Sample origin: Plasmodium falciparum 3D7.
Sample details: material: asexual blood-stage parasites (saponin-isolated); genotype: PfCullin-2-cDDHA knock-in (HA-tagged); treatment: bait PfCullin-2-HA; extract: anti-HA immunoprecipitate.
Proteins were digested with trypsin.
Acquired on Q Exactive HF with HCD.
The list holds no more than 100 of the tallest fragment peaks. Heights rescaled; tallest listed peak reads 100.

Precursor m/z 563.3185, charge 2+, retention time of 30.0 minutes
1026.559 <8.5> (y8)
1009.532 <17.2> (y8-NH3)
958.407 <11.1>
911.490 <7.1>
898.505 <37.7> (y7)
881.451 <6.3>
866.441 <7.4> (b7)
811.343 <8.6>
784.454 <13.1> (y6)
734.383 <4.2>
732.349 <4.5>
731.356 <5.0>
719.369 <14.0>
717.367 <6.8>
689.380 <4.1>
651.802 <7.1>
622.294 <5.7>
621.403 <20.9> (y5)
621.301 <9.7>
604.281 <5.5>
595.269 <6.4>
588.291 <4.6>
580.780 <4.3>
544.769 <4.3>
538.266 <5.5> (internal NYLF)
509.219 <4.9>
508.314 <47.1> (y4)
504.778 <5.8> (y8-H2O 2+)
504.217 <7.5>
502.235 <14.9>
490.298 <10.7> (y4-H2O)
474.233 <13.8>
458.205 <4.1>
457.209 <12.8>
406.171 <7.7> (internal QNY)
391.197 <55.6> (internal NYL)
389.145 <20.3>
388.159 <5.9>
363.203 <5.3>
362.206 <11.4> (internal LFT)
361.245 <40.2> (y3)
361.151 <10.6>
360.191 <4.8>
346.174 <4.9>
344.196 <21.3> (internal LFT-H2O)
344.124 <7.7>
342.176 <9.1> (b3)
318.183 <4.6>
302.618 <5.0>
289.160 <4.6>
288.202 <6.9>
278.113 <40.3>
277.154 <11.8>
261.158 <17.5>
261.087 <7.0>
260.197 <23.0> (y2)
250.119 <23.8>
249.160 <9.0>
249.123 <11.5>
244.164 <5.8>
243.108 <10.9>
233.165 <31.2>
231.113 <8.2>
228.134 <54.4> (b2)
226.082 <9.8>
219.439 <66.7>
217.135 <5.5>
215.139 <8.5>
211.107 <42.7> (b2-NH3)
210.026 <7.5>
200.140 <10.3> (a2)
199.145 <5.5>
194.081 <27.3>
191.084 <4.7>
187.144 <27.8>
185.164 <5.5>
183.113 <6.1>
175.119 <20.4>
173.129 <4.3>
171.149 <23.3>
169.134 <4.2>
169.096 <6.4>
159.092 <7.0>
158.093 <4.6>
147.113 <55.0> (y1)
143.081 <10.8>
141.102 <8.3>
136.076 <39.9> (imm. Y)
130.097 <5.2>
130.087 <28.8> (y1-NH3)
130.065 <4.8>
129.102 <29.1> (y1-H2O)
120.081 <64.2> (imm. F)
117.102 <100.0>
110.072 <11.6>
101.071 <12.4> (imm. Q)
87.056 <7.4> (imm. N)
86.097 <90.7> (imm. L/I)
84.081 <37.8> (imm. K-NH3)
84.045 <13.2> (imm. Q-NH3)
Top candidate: VQNYLFTIK
Reliability: confident
Chemical formula: C54H84N12O14; Calculated monoisotopic mass: 1124.6230 Da; Precursor error: -0.5 ppm; Share of listed intensity explained: 50%; Backbone bonds with an ion: 8 of 8; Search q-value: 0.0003; Residues whose order the peaks leave open: none